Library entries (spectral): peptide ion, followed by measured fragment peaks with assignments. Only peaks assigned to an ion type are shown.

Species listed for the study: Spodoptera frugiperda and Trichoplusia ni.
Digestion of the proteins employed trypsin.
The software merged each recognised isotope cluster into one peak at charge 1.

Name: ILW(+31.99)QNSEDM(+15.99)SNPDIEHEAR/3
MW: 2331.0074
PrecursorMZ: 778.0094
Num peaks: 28
110.072 5 immonium H
175.119 17 y1
184.072 3 NS-H2O internal
199.180 44 a2
202.082 5 NS internal
213.087 8 PD internal
227.175 19 b2
243.108 3 QN internal
246.156 18 y2
263.070 5 DM(+15.99) internal
332.108 3 SED internal
332.159 5 LW(+31.99) internal
347.134 9 W(+31.99)Q internal
375.199 9 y3
445.244 9 b3
512.258 28 y4
623.294 2 y5-H2O
641.300 24 y5
754.384 34 y6
869.410 13 y7
948.451 4 y8-H2O
966.464 100 y8
1063.477 2 y9-NH3
1080.507 10 y9
1167.538 11 y10
1250.576 4 y11-CH4SO
1314.567 3 y11
1365.604 2 y12-CH4SO
Match probability: 90%

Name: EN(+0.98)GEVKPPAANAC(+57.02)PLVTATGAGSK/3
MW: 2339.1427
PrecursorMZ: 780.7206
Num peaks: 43
129.102 17 y1-H2O
133.043 36 immonium C(cam)
147.113 5 y1
183.149 28 PL-CO internal
186.087 11 AN internal
187.071 4 GE internal
211.144 28 PL internal
227.066 3 b2-H2O
257.125 4 AAN internal
266.150 6 PPA internal
284.088 9 b3-H2O
291.166 10 y3
302.098 6 b3
310.212 9 PLV internal
337.187 8 PPAA internal
362.203 6 y4
371.173 10 C(+57.02)PL internal
413.130 32 b4-H2O
419.224 16 y5
431.141 4 b4
451.230 12 PPAAN internal
512.198 14 b5-H2O
520.272 21 y6
522.267 19 PPAANA internal
530.208 4 b5
591.308 21 y7
658.303 4 b6
674.348 4 y8-H2O
692.357 53 y8
737.346 7 b7-H2O
773.415 3 y9-H2O
791.425 39 y9
904.510 9 y10
976.474 18 b10-H2O
983.552 9 y11-H2O
994.485 7 b10
1001.562 100 y11
1090.512 7 b11-H2O
1161.556 18 b12-H2O
1179.564 10 b12
1321.575 4 b13-H2O
1339.594 6 b13
1682.852 8 y18
Match probability: 95%